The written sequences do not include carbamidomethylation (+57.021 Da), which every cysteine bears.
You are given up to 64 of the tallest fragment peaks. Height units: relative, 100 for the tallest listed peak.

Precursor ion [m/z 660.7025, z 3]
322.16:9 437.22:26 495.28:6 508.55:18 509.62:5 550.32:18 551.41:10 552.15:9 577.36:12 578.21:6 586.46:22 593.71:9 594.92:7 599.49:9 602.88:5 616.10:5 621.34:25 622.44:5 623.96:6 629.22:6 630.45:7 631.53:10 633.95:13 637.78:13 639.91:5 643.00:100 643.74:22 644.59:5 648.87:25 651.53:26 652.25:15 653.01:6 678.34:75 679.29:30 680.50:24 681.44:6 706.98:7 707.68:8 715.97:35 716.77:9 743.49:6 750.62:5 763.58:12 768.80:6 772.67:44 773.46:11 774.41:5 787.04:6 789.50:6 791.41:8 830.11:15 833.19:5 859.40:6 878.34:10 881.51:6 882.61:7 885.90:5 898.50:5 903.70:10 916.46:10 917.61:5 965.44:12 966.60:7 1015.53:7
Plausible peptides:
1. HPALLLVDGVSSIGALDFR - confident, 99%
Calculated mass: 1979.0840 Da
Error: +0.8 ppm
Share of listed intensity explained: 58%
Source protein: alanine--glyoxylate transaminase (KP509_12G065300, A0A8T2TPJ6)
Location: 168-186
Neutral mass: 1979.086 Da
Order not shown by the fragments: H1-G9
Assigned peaks:
322.16 9 y_2
437.22 26 y_3
495.28 6 unknown
508.55 18 b_10²⁺
509.62 5 unknown
550.32 18 y_4
551.41 10 unknown
552.15 9 unknown
577.36 12 unknown
578.21 6 unknown
586.46 22 b_12-H2O²⁺
593.71 9 unknown
594.92 7 unknown
599.49 9 unknown
602.88 5 unknown
616.10 5 unknown
621.34 25 y_5
622.44 5 y_5 13C
623.96 6 unknown
629.22 6 unknown
630.45 7 unknown
631.53 10 unknown
633.95 13 unknown
637.78 13 unknown
639.91 5 unknown
643.00 100 b_13-H2O²⁺
643.74 22 unknown
644.59 5 unknown
648.87 25 unknown
651.53 26 unknown
652.25 15 unknown
653.01 6 unknown
678.34 75 y_6
679.29 30 y_6 13C
680.50 24 unknown
681.44 6 unknown
706.98 7 unknown
707.68 8 unknown
715.97 35 b_15²⁺
716.77 9 unknown
743.49 6 unknown
750.62 5 unknown
763.58 12 b_16-H2O²⁺
768.80 6 unknown
772.67 44 b_16²⁺
773.46 11 unknown
774.41 5 unknown
787.04 6 unknown
789.50 6 unknown
791.41 8 y_7
830.11 15 b_17²⁺
833.19 5 unknown
859.40 6 unknown
878.34 10 y_8
881.51 6 unknown
882.61 7 unknown
885.90 5 unknown
898.50 5 b_9-H2O
903.70 10 b_18²⁺
916.46 10 b_9
917.61 5 b_9 13C
965.44 12 y_9
966.60 7 y_9 13C
1015.53 7 b_10

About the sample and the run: This one is from Ceratopteris richardii. Sample details: run type: fraction series; material: frond extract; extract: native extract, size exclusion chromatography. Enzyme: trypsin. Spectra were acquired on Orbitrap Fusion. Fragments were measured at unit resolution, so match them within 0.5 m/z.